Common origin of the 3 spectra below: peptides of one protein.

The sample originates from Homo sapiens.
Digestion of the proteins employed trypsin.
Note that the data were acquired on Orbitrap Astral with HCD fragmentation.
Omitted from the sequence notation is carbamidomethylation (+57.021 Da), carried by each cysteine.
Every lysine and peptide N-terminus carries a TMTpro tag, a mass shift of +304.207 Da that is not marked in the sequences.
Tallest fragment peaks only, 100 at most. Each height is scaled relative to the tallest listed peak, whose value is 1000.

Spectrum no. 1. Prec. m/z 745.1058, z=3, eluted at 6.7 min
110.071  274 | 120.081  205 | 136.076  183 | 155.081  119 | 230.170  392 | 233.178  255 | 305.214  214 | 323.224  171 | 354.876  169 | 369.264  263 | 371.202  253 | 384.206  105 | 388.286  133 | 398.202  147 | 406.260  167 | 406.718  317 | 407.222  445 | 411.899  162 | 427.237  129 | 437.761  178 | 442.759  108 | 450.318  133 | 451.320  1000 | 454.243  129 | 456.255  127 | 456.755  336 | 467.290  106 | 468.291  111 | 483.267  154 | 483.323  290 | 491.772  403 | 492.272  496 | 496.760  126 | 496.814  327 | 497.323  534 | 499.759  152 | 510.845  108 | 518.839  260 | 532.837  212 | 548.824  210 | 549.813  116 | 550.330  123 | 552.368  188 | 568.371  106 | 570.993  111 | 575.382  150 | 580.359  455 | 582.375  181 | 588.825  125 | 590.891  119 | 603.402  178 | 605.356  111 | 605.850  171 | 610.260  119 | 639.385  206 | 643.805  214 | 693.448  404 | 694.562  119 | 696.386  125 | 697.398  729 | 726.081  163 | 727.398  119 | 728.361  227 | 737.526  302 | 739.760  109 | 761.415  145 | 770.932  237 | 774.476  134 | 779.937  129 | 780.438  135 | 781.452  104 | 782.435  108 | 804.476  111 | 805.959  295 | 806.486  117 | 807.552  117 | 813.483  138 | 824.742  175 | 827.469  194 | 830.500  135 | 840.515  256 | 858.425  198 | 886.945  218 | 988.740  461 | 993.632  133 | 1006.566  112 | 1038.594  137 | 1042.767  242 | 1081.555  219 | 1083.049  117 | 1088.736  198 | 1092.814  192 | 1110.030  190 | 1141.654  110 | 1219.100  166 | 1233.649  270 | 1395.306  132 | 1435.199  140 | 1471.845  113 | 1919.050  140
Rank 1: KAGQAVDDFIEK, 0.99
Annotation: 120.081: Imm-F | 305.214: tag ion | 369.264: b1 2+ | 451.320: y1 | 497.323: b4 2+ | 532.837: b5 2+ | 580.359: y2 | 582.375: b6 2+ | 693.448: y3 | 697.398: b8 2+ | 737.526: b1 | 770.932: b9 2+ | 827.469: b10 2+ | 840.515: y4 | 993.632: b4

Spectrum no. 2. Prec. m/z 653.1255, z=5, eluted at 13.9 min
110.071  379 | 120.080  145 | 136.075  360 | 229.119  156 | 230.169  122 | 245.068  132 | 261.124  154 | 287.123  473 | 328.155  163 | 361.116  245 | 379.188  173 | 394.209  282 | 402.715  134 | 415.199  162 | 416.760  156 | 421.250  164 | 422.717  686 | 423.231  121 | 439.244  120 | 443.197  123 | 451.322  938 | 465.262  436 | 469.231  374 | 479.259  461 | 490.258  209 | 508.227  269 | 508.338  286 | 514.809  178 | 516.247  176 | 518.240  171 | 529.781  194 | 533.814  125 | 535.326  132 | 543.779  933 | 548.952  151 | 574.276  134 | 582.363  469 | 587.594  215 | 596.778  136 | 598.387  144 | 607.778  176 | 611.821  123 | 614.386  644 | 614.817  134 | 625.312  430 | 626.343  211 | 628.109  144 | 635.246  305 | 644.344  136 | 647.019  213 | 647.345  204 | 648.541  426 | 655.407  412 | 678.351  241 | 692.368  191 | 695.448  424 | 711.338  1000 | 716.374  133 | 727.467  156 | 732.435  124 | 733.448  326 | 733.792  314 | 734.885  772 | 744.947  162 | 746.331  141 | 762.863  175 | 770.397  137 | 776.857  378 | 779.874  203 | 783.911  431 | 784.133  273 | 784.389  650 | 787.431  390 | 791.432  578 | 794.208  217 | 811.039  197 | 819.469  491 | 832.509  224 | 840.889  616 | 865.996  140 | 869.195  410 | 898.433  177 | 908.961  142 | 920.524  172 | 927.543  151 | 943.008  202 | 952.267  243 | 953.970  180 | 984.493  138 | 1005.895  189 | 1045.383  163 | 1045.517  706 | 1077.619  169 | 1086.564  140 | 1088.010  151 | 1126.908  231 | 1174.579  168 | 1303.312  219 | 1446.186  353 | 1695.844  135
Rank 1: MVHN(+0.98)GIEYGDMQLICEAYHLMK, 0.95
Annotation: 110.071: Imm-H | 136.075: Imm-Y | 361.116: internal CEA | 394.209: b4 2+ | 416.760: y4 2+ | 422.717: b5 2+ | 451.322: y1 | 479.259: b6 2+ | 490.258: y9 3+ | 516.247: internal LICE | 533.814: y6 2+ | 535.326: b2 | 543.779: b7 2+ | 582.363: y2 | 625.312: b8 2+ | 678.351: y8 2+ | 695.448: y3 | 711.338: b10 2+ | 734.885: y9 2+ | 770.397: b4-NH3 | 776.857: b11 2+ | 791.432: y10 2+ | 832.509: y4 | 840.889: b12 2+ | 953.970: b14 2+ | 1086.564: b7

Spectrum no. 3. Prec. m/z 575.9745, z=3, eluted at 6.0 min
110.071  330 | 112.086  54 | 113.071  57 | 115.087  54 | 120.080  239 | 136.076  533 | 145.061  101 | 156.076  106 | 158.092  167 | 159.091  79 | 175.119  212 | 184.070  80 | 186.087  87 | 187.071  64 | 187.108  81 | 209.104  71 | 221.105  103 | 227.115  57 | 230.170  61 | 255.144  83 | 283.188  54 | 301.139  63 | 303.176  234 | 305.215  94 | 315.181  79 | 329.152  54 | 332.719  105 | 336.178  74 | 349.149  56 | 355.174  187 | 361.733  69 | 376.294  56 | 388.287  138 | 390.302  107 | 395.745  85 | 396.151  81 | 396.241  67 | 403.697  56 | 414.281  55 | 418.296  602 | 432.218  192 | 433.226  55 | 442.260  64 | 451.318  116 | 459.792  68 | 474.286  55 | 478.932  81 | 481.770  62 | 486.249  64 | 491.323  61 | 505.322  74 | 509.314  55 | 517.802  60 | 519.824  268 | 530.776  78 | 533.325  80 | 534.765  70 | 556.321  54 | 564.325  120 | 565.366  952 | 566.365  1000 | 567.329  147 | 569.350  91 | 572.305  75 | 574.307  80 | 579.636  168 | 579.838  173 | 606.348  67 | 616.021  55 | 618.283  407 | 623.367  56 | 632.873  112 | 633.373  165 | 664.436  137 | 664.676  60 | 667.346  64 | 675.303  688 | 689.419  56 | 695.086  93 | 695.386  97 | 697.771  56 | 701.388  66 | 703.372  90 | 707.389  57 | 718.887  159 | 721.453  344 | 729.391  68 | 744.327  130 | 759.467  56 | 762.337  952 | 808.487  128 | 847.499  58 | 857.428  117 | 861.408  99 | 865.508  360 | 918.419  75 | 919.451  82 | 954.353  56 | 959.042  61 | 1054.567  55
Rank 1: LFVGSGVSGGEEGAR, 0.99
Annotation: 112.086: Imm-R-NH3 | 120.080: Imm-F | 145.061: internal GS | 158.092: y1-NH3 | 175.119: y1 | 187.071: internal GE | 187.108: internal VS | 303.176: y3 | 305.215: tag ion | 329.152: y7-H2O 2+ | 390.302: a1 | 418.296: b1 | 432.218: y4 | 565.366: b2 | 618.283: y6 | 664.436: b3 | 675.303: y7 | 721.453: b4 | 744.327: y8-H2O | 762.337: y8 | 808.487: b5 | 847.499: b6-H2O | 861.408: y9 | 865.508: b6 | 918.419: y10

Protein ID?
6-phosphogluconate dehydrogenase, decarboxylating (PGD, P52209).

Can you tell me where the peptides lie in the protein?
KAGQAVDDFIEK (76-87), LFVGSGVSGGEEGAR (122-136), MVHNGIEYGDMQLICEAYHLMK (185-206).

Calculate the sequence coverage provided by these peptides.
Out of 483 residues, 49; that is 10%.